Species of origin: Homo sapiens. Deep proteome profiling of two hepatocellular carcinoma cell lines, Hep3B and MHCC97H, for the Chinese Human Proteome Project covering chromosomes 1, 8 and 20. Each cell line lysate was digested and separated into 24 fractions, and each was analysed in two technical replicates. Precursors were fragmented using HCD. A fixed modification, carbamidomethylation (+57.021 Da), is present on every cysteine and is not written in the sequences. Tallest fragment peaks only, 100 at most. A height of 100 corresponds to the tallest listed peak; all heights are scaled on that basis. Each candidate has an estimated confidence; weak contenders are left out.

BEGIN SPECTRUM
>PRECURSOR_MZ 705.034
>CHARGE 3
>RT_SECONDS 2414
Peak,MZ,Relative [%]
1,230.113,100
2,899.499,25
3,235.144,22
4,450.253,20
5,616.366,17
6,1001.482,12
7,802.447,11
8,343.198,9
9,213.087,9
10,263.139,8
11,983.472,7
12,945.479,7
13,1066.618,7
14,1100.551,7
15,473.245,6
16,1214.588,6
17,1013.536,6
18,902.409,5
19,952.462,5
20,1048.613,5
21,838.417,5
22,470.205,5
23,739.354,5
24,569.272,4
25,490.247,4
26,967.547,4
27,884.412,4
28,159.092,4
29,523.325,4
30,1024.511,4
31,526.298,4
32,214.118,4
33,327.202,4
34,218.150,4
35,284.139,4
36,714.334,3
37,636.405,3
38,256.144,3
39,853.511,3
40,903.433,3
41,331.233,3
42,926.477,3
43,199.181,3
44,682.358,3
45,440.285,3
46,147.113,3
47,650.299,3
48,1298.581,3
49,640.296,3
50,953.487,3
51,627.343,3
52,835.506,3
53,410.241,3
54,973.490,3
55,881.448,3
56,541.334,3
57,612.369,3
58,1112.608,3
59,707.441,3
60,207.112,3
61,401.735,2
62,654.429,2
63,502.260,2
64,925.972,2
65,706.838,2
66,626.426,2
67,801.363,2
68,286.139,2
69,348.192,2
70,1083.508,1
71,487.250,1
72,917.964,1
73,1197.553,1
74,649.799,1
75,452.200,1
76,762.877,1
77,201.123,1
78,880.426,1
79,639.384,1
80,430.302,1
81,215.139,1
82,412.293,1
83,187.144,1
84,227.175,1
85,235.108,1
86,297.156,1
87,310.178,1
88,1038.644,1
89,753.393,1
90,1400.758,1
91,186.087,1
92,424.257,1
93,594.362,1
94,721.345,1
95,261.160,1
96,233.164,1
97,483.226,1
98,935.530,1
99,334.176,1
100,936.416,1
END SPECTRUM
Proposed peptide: YVAWGHSTVVNPWGEVLAK (near certain)
Modified residues: none
Chemical formula: C100H145N25O26
Calculated mass: 2112.0793 Da
Share of listed intensity explained: 43%
Backbone bonds with an ion: 14 of 18
Source protein: Omega-amidase NIT2 (NIT2, Q9NQR4)
Residues whose order the peaks leave open: Y1-V2, W4-H6, G14-E15
Identified fragments: y1 147.11, W immonium 159.09, y2-NH3 201.12, y2 218.15, a2 235.14, b2 263.14, int GEV 286.14, y3 331.23, b3 334.18, int VVNP 410.24, y4-H2O 412.29, y4 430.30, y8 2+ 450.25, int PWGE 470.21, y5-H2O 541.33, int PWGEV 569.27, y6 616.37, int PWGEVL 682.36, b6 714.33, b7 801.36, y7 802.45, y16-H2O 2+ 881.45, b8-H2O 884.41, y8 899.50, b8 902.41, y17 2+ 925.97, y17 2+ iso1 926.48, a9 973.49, b9-H2O 983.47, b9 1001.48, y9 1013.54, b10 1100.55, y10 1112.61, b11 1214.59